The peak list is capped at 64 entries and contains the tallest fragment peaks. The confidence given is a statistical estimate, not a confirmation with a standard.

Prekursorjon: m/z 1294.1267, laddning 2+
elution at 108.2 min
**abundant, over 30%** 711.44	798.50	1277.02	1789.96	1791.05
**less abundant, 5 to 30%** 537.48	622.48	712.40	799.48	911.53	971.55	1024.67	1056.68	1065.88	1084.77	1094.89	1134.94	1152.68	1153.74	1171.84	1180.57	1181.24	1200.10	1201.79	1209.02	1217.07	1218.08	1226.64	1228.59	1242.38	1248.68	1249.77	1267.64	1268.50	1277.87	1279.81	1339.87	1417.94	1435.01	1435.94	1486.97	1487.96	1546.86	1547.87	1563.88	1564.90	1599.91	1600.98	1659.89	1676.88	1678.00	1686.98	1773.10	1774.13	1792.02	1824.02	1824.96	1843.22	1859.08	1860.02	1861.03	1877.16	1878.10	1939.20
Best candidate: NNGGGHLNHSLFWELLSPNSEEK[Label:13C(6)15N(2)]
P(correct): 99%
PTMs: a heavy SILAC label on K23 | Chemical formula: C107[13C]6H167N31[15N]2O37 | Theoretical neutral mass: 2586.2343 Da | Explained intensity: 57% | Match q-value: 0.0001 | Protein: Superoxide dismutase [Mn/Fe] 1 (sodA, P0A0J1) | Location: 73-95 | Precursor neutral mass: 2586.239 Da | Order not shown by the fragments: N1-G5, L7-N8, P18-E21, E22-K23
Fragment assignments: 1791.05 is b16 13C; 1789.96 is b16; 711.44 is y6; 798.50 is y7; 1860.02 is b17-NH3; 1024.67 is y9; 1563.88 is b14; 1859.08 is b17-H2O; 1248.68 is b12; 1153.74 is y10; 1152.68 is b21^2; 1486.97 is y12; 1676.88 is b15; 1877.16 is b17; 1339.87 is y11; 1861.03 is b17-NH3 13C; 911.53 is y8; 1599.91 is y13; 1686.98 is y14; 1564.90 is b14 13C; 1824.02 is y15; 1487.96 is y12 13C; 712.40 is y6 13C; 1824.96 is y15 13C; 1094.89 is y18^2; 537.48 is b6; 1600.98 is y13 13C; 799.48 is y7 13C; 1249.77 is b12 13C; 1659.89 is b15-NH3; 971.55 is b10-NH3; 622.48 is a7; 1546.86 is b14-NH3

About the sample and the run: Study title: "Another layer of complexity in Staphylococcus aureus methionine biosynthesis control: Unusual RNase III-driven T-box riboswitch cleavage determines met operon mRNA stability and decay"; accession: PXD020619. The sample derives from Staphylococcus aureus subsp. aureus str. Newman. Proteolytic enzyme: trypsin. These are CID spectra. Fragment masses are of low resolution, good to about 0.5 m/z.